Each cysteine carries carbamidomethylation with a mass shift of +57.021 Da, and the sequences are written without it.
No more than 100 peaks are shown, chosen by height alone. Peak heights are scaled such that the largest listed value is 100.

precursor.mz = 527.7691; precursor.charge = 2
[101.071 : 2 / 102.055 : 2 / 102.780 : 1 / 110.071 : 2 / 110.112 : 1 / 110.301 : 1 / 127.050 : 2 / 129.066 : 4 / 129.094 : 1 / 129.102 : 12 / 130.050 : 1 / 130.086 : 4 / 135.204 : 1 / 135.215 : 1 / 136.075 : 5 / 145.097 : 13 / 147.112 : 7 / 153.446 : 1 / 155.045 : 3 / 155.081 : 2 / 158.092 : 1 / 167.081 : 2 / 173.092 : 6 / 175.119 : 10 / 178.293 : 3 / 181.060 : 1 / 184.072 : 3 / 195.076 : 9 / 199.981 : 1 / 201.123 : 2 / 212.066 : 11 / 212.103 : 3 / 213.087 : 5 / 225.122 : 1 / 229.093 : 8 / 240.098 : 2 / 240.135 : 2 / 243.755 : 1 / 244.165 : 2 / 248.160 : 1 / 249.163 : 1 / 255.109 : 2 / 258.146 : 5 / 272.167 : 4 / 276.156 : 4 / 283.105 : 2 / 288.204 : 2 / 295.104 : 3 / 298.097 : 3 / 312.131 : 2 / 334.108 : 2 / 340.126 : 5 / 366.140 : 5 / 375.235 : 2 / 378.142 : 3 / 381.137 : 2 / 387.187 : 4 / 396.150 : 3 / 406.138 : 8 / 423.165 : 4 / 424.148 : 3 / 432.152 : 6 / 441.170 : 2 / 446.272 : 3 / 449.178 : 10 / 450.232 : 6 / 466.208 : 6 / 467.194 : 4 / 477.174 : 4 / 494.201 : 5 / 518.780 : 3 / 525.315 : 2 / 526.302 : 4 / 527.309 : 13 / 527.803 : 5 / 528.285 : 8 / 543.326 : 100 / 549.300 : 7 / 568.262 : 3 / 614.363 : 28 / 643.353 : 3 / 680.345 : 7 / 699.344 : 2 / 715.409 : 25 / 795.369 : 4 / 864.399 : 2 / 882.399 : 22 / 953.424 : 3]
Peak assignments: 175.119 -> y1 +R; 288.204 -> y2 +I; 375.235 -> y3 +S; 446.272 -> y4 +A; 543.326 -> y5 +P; 272.167 -> y5(2+); 614.363 -> y6 +A; 715.409 -> y7 +T; 155.045 -> b2 +D[-18.0106]G; 212.066 -> b3 +G; 340.126 -> b4 +Q; 441.170 -> b5 +T; 158.092 -> y1-NH3; 525.315 -> y5-H2O; 423.165 -> b5-H2O; 424.148 -> b5-NH3; 494.201 -> b6-H2O; 127.050 -> a2; 184.072 -> a3; 312.131 -> a4; 145.097 -> internal TA-CO; 155.081 -> internal TA-H2O; 173.092 -> internal TA; 201.123 -> internal SI; 240.135 -> internal APA; 101.071 -> immonium Q
Peptide call: D[-18.0106]GGQTAPASIR
Est. probability: 0.85
Modified residues: dehydration on D1
Molecular formula: C43H71N15O16
Calculated monoisotopic mass: 1053.5203 Da
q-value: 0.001
Protein match: Gelsolin (Gsn, P13020)
Location: 552-562
Species: Mus musculus
Neutral mass: 1053.524 Da
Residues the ladder does not order: D1-G2

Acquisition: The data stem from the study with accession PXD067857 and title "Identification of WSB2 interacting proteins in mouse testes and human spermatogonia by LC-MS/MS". Species listed for the study: Homo sapiens and Mus musculus. Experimental condition: material: testis lysate; treatment: anti-WSB2 pull-down. Enzyme used for proteolysis: trypsin. Tandem mass spectra were obtained on Orbitrap Fusion Lumos. Fragment peaks have been charge-reduced to 1+ wherever their charge could be determined.